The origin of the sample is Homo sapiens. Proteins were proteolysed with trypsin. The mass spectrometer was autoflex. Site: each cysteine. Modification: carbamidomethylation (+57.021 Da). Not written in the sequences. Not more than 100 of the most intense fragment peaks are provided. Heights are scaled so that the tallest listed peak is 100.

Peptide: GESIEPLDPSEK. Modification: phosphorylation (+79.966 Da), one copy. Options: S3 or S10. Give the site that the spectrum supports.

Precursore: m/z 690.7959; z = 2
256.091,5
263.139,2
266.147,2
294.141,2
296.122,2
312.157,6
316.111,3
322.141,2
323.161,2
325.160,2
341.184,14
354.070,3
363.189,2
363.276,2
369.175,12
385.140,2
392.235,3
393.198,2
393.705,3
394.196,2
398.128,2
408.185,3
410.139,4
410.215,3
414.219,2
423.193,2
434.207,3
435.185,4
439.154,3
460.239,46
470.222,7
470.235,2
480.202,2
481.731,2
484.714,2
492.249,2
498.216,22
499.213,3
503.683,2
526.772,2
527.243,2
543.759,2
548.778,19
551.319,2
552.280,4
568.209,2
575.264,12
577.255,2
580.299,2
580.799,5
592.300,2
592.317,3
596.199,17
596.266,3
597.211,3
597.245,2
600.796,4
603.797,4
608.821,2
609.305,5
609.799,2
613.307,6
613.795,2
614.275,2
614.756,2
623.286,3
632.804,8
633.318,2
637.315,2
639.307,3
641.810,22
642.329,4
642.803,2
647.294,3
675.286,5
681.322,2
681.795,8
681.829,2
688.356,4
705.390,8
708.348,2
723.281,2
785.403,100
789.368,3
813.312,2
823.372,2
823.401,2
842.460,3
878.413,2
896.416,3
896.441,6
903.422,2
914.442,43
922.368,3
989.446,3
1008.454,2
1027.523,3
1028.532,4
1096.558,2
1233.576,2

site: S3 | peptide: GES[Phospho]IEPLDPSEK. A modification at S3 accounts for y(4) at 460.239, y(7) at 785.403 and y(8) at 914.442, whereas one at S10 does not.

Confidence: secure
Labelled peaks:
ion	m/z
b(3)-H3PO4	256.09
b(3)	354.07
y(3)	363.19
b(4)-H3PO4	369.18
y(7) 2+	393.20
y(4)	460.24
b(5)-H3PO4	498.22
y(10)-H3PO4 2+	548.78
y(5)	575.26
b(5)	596.20
y(11)-H3PO4 2+	613.31
precursor-H3PO4 2+	641.81
precursor-H2O 2+	681.80
y(6)	688.36
b(7)-H3PO4	708.35
y(7)	785.40
b(8)-H3PO4	823.37
y(8)-H2O	896.44
y(8)	914.44
y(9)	1027.52
y(9) isotope	1028.53
y(10)-H3PO4	1096.56